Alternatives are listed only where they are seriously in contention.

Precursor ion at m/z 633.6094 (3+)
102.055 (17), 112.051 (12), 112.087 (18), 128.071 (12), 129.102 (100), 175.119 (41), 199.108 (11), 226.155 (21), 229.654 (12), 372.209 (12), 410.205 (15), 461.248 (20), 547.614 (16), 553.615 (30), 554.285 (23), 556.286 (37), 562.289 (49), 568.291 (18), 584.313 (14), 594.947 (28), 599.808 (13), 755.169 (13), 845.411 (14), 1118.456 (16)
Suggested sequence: no confident match

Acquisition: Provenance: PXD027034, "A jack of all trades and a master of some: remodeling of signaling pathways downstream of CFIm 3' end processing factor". The material is from Homo sapiens. Experimental condition: material: cultured cells (cell line). Instrument | Q Exactive HF.